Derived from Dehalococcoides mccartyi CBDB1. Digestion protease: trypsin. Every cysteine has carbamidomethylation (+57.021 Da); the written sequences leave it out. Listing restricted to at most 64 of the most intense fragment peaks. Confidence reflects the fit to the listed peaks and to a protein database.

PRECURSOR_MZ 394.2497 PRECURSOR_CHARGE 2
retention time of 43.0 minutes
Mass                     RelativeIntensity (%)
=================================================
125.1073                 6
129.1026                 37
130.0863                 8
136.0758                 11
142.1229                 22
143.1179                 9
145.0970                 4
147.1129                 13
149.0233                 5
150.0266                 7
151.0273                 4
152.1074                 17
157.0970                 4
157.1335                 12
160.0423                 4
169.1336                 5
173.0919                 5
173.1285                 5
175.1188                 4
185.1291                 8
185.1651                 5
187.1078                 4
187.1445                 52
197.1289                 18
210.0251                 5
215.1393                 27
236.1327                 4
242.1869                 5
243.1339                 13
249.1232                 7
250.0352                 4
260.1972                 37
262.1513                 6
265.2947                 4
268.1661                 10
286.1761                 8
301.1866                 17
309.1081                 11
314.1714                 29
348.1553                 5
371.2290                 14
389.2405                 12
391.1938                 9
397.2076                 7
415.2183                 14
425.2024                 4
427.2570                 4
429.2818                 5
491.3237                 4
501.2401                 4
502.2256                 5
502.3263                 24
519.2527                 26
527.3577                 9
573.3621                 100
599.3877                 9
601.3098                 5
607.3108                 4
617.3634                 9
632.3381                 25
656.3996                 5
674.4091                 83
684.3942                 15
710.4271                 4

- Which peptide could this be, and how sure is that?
  LTALELK
Assignment confidence: 99%

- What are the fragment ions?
  y1 +K 147.1129 | y2 +L 260.1972 | y3 +E 389.2405 | y4 +L 502.3263 | y5 +A 573.3621 | y6 +T 674.4091 | b2 +LT 215.1393 | b3 +A 286.1761 | y1-H2O 129.1026 | y1-NH3 130.0863 | y2-H2O 242.1869 | y3-H2O 371.2290 | y6-H2O 656.3996 | b2-H2O 197.1289 | b3-H2O 268.1661 | a2 187.1445 | internal TA-CO 145.0970 | internal AL-CO 157.1335 | internal TA 173.0919 | internal AL 185.1291 | internal LE 243.1339 | internal ALE 314.1714 | internal TALE 415.2183 | internal ALEL 427.2570
Probably mixed in: IYKDSIEQGLKPGK [z=4] - y3 301.1866 | y4 429.2818 | y6 599.3877 | b5 607.3108